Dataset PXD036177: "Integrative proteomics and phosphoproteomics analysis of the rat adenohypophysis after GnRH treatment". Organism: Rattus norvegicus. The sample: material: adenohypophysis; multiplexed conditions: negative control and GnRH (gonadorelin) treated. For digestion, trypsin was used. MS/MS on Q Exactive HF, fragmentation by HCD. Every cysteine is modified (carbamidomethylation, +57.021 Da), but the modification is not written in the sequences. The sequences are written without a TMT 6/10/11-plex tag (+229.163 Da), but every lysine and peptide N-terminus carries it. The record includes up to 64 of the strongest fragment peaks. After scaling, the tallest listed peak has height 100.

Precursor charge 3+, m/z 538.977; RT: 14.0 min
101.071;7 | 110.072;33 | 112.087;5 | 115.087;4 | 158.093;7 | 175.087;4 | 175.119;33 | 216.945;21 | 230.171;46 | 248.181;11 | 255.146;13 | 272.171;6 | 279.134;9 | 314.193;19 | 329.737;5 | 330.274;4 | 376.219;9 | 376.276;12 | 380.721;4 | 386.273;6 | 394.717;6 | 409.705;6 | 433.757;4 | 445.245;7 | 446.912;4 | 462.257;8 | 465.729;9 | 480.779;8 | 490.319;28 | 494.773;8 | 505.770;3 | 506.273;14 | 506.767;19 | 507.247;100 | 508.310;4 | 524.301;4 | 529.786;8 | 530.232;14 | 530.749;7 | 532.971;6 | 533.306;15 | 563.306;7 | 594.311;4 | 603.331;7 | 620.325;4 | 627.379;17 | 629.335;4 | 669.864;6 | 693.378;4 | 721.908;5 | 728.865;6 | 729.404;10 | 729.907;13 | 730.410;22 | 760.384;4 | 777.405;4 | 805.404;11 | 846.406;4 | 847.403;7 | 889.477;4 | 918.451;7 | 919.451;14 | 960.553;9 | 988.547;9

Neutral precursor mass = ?
1613.909 Da, where the mass equals 3 times (m/z − 1.00728).

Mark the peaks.
| m/z | ion |
|---|---|
| 110.072 | imm. H |
| 112.087 | imm. R-NH3 |
| 230.171 | tag ion |
| 314.193 | y3++ |
| 376.276 | y1+ |
| 386.273 | b1+ |
| 394.717 | b4++ |
| 445.245 | b5++ |
| 490.319 | y2+ |
| 494.773 | b6++ |
| 532.971 | p-H2O+++ |
| 533.306 | p-NH3+++ |
| 563.306 | b7++ |
| 620.325 | b8++ |
| 627.379 | y3+ |
| 889.477 | b5+ |
| 960.553 | a6+ |
| 988.547 | b6+ |

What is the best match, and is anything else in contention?
1) RLCETVHNK | 0.99